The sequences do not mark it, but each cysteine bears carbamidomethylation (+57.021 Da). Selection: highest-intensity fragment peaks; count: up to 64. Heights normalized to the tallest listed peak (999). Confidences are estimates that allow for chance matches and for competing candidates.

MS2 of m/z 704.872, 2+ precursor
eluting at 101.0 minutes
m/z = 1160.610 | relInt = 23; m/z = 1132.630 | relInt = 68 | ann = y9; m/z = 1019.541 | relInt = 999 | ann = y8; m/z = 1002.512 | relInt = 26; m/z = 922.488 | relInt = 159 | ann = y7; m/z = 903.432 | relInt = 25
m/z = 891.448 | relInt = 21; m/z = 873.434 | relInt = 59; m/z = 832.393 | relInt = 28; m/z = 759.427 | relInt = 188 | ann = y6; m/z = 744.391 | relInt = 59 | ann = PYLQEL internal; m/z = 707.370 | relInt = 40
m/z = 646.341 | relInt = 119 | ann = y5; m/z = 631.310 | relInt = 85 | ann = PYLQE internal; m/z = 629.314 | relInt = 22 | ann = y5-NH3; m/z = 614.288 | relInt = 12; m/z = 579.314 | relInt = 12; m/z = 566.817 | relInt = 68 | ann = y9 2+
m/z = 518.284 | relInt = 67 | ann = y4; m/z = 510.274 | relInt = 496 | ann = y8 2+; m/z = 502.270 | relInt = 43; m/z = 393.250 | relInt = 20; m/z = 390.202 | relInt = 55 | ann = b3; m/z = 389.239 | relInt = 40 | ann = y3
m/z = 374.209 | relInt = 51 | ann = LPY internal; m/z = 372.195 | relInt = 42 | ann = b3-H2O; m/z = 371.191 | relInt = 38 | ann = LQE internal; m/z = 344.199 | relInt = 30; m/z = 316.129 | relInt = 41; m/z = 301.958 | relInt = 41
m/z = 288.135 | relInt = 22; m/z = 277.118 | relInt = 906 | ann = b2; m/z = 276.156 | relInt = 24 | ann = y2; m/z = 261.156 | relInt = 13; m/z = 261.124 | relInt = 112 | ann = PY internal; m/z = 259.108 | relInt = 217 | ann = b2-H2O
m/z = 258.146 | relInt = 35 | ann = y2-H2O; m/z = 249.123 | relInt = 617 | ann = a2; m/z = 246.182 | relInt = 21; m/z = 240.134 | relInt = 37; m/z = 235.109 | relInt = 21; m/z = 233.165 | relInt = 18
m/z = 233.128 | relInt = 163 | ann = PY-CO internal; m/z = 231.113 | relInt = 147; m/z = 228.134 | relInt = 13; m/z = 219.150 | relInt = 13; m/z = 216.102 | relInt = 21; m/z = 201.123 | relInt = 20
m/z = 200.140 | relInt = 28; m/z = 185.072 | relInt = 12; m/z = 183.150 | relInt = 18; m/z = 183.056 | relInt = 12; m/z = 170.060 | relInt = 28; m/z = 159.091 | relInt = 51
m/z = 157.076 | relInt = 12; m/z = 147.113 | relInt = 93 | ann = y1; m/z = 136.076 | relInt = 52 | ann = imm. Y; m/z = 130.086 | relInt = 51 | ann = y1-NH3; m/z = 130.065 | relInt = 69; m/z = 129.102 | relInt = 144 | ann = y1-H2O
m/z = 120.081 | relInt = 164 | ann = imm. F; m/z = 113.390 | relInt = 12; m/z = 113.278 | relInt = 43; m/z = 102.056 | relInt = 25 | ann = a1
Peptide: EFLPYLQELEK, high, 99%
Intensity explained: 83%

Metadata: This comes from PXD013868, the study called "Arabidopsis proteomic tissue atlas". Origin (species): Arabidopsis thaliana. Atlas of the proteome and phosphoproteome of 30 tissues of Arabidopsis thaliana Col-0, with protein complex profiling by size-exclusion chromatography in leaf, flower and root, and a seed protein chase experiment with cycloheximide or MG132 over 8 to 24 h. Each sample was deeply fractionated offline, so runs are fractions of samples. Experimental condition: strain: Columbia-0; genotype: wild type. The digestion used trypsin. Instrument: Q Exactive HF, HCD.